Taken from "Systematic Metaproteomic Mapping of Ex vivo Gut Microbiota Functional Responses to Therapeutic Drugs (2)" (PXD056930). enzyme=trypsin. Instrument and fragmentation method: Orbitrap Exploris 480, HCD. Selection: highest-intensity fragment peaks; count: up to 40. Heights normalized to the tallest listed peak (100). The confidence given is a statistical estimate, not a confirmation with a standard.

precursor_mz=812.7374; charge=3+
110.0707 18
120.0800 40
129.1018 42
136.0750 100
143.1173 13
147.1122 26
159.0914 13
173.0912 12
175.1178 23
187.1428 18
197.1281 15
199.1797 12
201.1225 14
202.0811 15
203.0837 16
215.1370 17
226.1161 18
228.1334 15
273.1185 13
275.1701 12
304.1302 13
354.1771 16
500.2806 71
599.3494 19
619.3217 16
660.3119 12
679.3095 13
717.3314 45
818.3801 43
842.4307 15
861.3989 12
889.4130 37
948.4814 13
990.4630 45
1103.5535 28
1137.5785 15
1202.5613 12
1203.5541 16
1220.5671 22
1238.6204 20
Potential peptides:
1. MATFGGNSIINGGILTATGC(+57.02)PQQK, 0.99
Elemental formula: C103H170N30O34S2
Precursor mass error: -1.4 ppm
Share of listed intensity explained: 66%
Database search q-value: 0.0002
Interpreted peaks:
imm. F: 120.0800
y1-H2O: 129.1018
y1: 147.1122
int(AT): 173.0912
int(LT-CO): 187.1428
int(LT-H2O): 197.1281
int(SI): 201.1225
int(NS): 202.0811
b2: 203.0837
int(LT): 215.1370
int(PQ): 226.1161
int(IN): 228.1334
y2: 275.1701
b3: 304.1302
int(PQQ): 354.1771
y4: 500.2806
y5: 660.3119
y6: 717.3314
y7: 818.3801
y8: 889.4130
y9: 990.4630
y10: 1103.5535
b13-H2O: 1202.5613
b13-H2O+i: 1203.5541
b13: 1220.5671